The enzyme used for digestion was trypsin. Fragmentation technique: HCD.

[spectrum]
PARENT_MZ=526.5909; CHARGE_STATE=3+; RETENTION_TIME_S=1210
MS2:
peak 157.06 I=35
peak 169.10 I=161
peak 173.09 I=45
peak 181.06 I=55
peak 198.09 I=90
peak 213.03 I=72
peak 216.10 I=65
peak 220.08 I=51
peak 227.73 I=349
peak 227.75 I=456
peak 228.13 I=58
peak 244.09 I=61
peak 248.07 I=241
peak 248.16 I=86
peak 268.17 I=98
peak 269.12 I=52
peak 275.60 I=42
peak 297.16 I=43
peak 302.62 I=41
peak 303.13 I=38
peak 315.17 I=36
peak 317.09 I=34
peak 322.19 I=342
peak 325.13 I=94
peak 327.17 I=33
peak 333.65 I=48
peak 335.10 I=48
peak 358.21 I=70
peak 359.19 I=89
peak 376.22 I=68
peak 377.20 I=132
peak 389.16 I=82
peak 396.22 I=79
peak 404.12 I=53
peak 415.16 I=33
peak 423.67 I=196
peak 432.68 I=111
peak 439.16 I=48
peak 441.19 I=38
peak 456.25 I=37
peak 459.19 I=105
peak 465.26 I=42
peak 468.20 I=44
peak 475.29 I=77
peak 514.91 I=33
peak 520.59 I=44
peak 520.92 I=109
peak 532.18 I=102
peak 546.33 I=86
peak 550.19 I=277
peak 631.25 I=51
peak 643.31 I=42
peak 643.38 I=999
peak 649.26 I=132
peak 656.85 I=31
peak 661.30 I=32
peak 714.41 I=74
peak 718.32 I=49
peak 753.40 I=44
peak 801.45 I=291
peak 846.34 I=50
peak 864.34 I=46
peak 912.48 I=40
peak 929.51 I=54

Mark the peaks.
y2 +TK 248.16
y3 +Q 376.22
y4 +V 475.29
y5 +A 546.33
y6 +P 643.38
y6^2 322.19
y7 +A 714.41
y8 +S 801.45
y9 +Q 929.51
y9^2 465.26
b2 +SC[+57.0215] 248.07
b3 +S 335.10
b5 +SQ 550.19
b6 +V 649.26
b8 +QS 864.34
y3-H2O 358.21
y3-NH3 359.19
y9-NH3 912.48
y9-H2O^2 456.25
y13-H2O^2 656.85
b3-H2O 317.09
b4-H2O 404.12
b5-H2O 532.18
b6-H2O 631.25
b8-H2O 846.34
a2 220.08
prec-H2O^3 520.59
prec-NH3^3 520.92
internal-AP 169.10
internal-SQ-H2O 198.09
internal-SQ 216.10
internal-QV 228.13
internal-PAV 268.17
internal-SQV-H2O 297.16
internal-SSQ 303.13
internal-SQV 315.17
internal-SAPA 327.17
internal-PAVQ 396.22

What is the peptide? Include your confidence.
SC[+57.0215]SSQVQSAPAVQTK 0.99

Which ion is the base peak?
The peak at m/z 643.38 comes from y6, that is, the last 6 residues (PAVQTK), charge 1+.

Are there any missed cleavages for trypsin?
Zero.

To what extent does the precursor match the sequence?
That is an error of -0.4 ppm, since the calculated m/z is 526.5911.

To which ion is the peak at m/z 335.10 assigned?
Peak m/z 335.10 -> b3: the first 3 residues (SCS), charge 1+.